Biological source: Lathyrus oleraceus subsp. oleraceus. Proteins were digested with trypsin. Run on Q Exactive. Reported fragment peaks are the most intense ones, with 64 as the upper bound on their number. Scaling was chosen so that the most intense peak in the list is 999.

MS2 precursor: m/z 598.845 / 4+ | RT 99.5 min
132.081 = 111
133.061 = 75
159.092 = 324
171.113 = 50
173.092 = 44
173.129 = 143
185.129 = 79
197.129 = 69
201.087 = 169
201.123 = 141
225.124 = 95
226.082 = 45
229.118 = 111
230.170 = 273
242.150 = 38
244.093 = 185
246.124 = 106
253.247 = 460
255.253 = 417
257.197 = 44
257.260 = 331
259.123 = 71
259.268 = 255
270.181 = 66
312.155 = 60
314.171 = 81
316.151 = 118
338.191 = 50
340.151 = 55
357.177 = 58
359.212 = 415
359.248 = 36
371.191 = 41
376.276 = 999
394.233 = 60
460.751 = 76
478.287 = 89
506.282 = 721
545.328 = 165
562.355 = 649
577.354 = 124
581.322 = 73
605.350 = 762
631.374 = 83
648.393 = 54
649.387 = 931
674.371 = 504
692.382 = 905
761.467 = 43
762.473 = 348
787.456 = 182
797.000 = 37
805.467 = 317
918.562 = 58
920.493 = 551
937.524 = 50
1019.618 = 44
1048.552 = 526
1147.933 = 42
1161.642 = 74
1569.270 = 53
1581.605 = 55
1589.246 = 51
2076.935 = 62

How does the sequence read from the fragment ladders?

Precursor m/z = 598.845, charge = 4+, neutral mass = 2391.351 Da.

y ladder, read from the C-terminal end, beginning with water plus a proton (19.018):
y1 376.276: +357.258 = K(+229.16)
y2 562.355: +186.079 = W
y3 649.387: +87.032 = S
y4 762.473: +113.086 = L/I
y 918.562: +156.089 = tentatively R, or G + V, order unknown
End of the y ladder to MH+: 1473.80 = a gap of unknown composition

b-ion ladder, read starting at the N-terminus, from a single proton (1.007):
b1 359.212: +358.205 = E with the terminal +229.16
b2 506.282: +147.070 = F
b3 605.350: +99.068 = V
b4 692.382: +87.032 = S
b5 805.467: +113.085 = L/I
b6 920.493: +115.026 = D
b7 1048.552: +128.059 = Q
b8 1161.642: +113.090 = L/I

Between the cleavages of b 1161.642 and y 918.562, by the precursor mass: 313.16 = a gap of unknown composition

Reading, N- to C-terminus: [+229.1629]-EFVSLDQL<gap 313.16><gap 156.089>LSWK[+229.1629] (unresolved stretches are given as masses). Any L could be I.

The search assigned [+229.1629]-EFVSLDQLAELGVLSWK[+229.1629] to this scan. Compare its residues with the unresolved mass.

- AEL: calculated 313.164, observed 313.16
- GV: calculated 156.090, observed 156.089
Its calculated mass is 2391.346 Da, and the precursor gives 2391.351.

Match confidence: secure
Assigned peaks: [(159.092, "W immonium"), (171.113, "internal LG"), (173.092, "internal AE-CO"), (173.129, "internal SL-CO"), (185.129, "internal LA"), (201.087, "internal AE"), (201.123, "internal SL"), (229.118, "internal LD"), (230.170, "intact tag"), (242.150, "internal QL"), (244.093, "internal DQ"), (270.181, "internal LGV"), (314.171, "internal LAE"), (316.151, "internal SLD"), (357.177, "internal LDQ"), (359.212, "b1"), (359.248, "y1-NH3"), (371.191, "internal AELG"), (376.276, "y1"), (478.287, "a2"), (506.282, "b2"), (545.328, "y2-NH3"), (562.355, "y2"), (577.354, "a3"), (605.350, "b3"), (631.374, "y3-H2O"), (649.387, "y3"), (674.371, "b4-H2O"), (692.382, "b4"), (762.473, "y4"), (787.456, "b5-H2O"), (805.467, "b5"), (918.562, "y6"), (920.493, "b6"), (1048.552, "b7"), (1161.642, "b8")]